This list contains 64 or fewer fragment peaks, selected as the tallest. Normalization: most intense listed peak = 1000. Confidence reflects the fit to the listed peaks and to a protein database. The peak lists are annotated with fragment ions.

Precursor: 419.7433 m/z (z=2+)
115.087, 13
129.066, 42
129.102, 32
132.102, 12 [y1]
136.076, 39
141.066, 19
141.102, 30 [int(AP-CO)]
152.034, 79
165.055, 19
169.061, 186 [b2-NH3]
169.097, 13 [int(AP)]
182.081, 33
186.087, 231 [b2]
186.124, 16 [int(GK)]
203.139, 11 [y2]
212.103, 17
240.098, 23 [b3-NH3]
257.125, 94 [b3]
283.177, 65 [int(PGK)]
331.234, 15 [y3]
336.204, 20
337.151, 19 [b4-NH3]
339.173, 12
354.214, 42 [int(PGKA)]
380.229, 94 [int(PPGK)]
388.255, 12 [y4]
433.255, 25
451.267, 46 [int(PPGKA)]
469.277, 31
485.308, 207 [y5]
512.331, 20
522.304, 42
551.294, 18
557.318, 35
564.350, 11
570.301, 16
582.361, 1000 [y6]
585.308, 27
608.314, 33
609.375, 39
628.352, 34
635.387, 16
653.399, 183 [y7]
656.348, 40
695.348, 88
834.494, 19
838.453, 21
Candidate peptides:
* GQAPPGKAL 0.99
Elemental formula: C37H63N11O11
Share of listed intensity explained: 73%
Bonds covered: 7 of 8
From protein: Putative ATP-dependent DNA helicase DDX11-like protein 8 (DDX11L8, A8MPP1)
Protein positions: 825-833
Taxon: Homo sapiens
Measured neutral mass: 837.472 Da
Order not shown by the fragments: G1-Q2

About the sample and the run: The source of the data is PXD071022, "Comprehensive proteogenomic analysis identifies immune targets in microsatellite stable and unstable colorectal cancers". This one is from Homo sapiens. HLA class I immunopeptidomics of primary colorectal tumours was combined with matched RNA-seq. The aim was to find tumour-associated and aberrantly expressed tumour-specific antigens, and to test whether microsatellite-stable tumours are antigen poor compared with microsatellite-unstable ones. Each tumour gave one immunoprecipitation, injected twice. Conditions of this sample: material: primary tumor tissue (colon); clinical group: colorectal adenocarcinoma; extract: HLA class I peptides (W6/32 immunoprecipitation). Data were acquired on peptides that had not been treated with a protease. Mass spectrometer used: Orbitrap Ascend.